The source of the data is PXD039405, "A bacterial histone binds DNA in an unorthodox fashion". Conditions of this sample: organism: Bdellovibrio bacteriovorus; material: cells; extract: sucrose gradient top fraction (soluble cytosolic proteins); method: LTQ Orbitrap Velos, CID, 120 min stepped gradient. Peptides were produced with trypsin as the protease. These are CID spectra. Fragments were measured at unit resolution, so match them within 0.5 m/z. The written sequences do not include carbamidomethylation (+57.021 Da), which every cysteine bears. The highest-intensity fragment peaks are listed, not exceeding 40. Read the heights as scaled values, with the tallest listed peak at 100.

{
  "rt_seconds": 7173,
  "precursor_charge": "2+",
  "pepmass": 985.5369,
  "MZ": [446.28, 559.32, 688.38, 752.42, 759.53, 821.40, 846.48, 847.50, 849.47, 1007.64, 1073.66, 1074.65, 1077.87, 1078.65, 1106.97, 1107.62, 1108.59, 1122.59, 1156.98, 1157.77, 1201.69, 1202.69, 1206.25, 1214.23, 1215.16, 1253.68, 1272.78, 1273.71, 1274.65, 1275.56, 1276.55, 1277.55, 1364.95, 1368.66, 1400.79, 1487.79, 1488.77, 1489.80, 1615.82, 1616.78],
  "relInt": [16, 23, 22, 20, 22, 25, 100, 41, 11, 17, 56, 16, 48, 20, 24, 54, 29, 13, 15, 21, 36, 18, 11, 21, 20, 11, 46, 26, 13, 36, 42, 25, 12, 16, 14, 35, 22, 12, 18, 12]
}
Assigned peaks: 446.28 [y4]; 559.32 [y5 +L]; 688.38 [y6 +E]; 759.53 [y7 +A]; 846.48 [y8 +S]; 1073.66 [y10 +NI]; 1201.69 [y11 +Q]; 1272.78 [y12 +A]; 1400.79 [y13 +Q]; 1487.79 [y14 +S]; 1615.82 [y15 +Q]; 752.42 [b7-NH3]; 1107.62 [b10-NH3]; 847.50 [y8 isotope]; 1074.65 [y10 isotope]; 1108.59 [b10-NH3 isotope]; 1202.69 [y11 isotope]; 1273.71 [y12 isotope]; 1488.77 [y14 isotope]; 1616.78 [y15 isotope]
Assignment: QLLQSQAQNISAELGELK
Estimated confidence: near certain
Other contenders: -
Mass error: +5.7 ppm; Share of listed intensity explained: 60%; Organism: Bdellovibrio bacteriovorus; Measured neutral mass: 1969.059 Da; Order not shown by the fragments: Q1-L3, N9-I10, G15-K18